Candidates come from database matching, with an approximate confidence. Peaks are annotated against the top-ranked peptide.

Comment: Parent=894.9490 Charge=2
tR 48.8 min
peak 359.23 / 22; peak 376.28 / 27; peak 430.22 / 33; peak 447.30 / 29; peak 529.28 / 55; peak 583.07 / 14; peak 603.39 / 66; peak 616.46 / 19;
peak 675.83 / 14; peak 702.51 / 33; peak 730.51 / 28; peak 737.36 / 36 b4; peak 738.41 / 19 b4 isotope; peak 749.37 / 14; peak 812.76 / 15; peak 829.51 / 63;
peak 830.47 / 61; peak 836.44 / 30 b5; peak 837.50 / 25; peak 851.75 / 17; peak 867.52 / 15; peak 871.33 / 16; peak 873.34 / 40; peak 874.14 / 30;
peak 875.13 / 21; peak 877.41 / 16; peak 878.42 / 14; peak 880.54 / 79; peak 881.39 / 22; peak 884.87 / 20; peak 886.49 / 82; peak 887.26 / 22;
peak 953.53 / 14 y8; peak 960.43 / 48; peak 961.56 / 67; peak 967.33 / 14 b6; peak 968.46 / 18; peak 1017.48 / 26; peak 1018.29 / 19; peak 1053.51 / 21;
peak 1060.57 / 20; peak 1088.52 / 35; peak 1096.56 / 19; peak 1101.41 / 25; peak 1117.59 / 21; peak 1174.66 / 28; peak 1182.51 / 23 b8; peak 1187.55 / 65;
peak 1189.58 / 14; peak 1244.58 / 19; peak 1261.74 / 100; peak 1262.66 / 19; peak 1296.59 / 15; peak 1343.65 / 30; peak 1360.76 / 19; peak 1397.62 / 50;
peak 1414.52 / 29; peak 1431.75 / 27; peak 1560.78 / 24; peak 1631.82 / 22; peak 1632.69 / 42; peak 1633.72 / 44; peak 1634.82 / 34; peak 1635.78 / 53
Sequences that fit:
1. [TMT6plex]-YSQEVMQSLSTMR, 65%
2. [TMT6plex]-ESGAPSAGGWERAER, 10%
More than one sequence is compatible with the scan.
Observed mass: 1787.883 Da

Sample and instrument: The sample comes from Mus musculus. Digested with trypsin. Fragmentation was carried out by CID, with LTQ Orbitrap Velos as the instrument. Fragments were measured at unit resolution, so match them within 0.5 m/z.